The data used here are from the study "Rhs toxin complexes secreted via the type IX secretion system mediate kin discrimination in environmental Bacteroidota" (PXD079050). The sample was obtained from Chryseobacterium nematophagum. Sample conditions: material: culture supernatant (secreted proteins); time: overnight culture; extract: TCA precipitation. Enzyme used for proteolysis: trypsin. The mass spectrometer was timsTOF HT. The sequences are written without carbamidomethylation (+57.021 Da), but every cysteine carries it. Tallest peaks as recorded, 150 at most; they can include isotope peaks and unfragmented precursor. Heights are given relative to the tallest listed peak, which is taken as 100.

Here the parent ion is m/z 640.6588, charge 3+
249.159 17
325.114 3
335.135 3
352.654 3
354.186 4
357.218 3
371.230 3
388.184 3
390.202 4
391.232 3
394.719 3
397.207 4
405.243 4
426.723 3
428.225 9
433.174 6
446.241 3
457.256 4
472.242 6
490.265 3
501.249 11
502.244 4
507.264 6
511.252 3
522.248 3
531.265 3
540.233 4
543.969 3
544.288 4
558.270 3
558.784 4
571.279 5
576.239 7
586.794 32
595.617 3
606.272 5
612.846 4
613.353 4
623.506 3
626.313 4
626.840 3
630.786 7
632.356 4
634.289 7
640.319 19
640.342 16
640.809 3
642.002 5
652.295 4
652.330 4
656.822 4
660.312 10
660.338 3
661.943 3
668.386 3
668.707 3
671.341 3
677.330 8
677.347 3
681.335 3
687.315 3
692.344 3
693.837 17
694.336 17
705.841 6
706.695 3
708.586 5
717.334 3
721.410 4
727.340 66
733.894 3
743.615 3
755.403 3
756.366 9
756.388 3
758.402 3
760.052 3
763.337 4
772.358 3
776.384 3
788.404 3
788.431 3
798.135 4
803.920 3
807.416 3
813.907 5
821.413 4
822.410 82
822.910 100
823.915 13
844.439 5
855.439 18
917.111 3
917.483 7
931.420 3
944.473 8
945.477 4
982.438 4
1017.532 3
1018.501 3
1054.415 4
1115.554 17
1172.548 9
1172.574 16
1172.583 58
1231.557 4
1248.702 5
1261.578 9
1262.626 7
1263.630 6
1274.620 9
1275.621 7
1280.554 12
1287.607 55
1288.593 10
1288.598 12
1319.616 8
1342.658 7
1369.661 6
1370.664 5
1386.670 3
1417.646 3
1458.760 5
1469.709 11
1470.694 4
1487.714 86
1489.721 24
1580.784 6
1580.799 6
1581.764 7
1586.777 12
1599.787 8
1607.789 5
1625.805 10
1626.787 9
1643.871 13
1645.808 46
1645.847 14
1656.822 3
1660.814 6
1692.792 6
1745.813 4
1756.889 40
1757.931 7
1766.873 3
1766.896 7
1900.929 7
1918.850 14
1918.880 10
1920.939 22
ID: YIGVTVDGPYKPEYYR
Certainty: very high, 99%
Modifications: none | Chemical formula: C91H130N20O26 | Calculated mass: 1918.9465 Da | Mass error: +4.2 ppm | Bond coverage: 13 of 15 | Protein match: Adenosylhomocysteinase (ahcY, A0A3M7TG64) | Residues: 421-436
Fragment ions:
249.159: a2
371.230: int. IGVT
428.225: y6^2
433.174: int. DGPY
446.241: int. GPYK
501.249: y3
558.270: y8^2
586.794: y9^2
693.837: y11^2
694.336: y11^2 isotope
727.340: y5
813.907: y14-NH3^2
822.410: y14^2
822.910: y14^2 isotope
855.439: y6
1018.501: y7
1115.554: y8
1172.574: y9
1287.607: y10
1369.661: y11-NH3
1370.664: y11-NH3 isotope
1386.670: y11
1469.709: y12-H2O
1470.694: y12-NH3
1487.714: y12
1586.777: y13
1625.805: y14-H2O
1626.787: y14-NH3
1745.813: b15
1756.889: y15